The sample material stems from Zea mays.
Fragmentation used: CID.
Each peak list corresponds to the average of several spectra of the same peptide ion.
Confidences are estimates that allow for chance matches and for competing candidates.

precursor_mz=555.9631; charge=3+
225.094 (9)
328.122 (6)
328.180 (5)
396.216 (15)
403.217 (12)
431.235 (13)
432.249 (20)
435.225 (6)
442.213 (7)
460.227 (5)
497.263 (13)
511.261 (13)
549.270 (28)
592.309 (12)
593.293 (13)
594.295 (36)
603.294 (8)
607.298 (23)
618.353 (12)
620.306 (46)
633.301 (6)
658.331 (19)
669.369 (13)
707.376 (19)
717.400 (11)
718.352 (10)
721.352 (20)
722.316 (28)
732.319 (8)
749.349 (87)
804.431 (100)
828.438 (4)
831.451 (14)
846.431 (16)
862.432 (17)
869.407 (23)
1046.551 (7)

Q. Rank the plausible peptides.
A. SHPLNAELPLYHFK
Chance of being right: 99%

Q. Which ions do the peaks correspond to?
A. 431.235 is y3; 594.295 is y4; 707.376 is y5; 804.431 is y6; 1046.551 is y8; 225.094 is b2; 435.225 is b4; 549.270 is b5; 620.306 is b6; 749.349 is b7; 862.432 is b8; 732.319 is b7-17; 592.309 is a6; 721.352 is a7; 396.216 is internal PLNA; 511.261 is internal PLYH; 658.331 is internal PLYHF

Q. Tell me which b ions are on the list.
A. b2, b4, b5, b6, b7 and b8.

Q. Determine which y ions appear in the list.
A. y3, y4, y5, y6 and y8.

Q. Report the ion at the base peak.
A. m/z 804.431 is labelled y6, which refers to the last 6 residues (PLYHFK), charge 1+.

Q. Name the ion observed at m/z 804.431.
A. The peak at m/z 804.431 is y6: the last 6 residues (PLYHFK), charge 1+.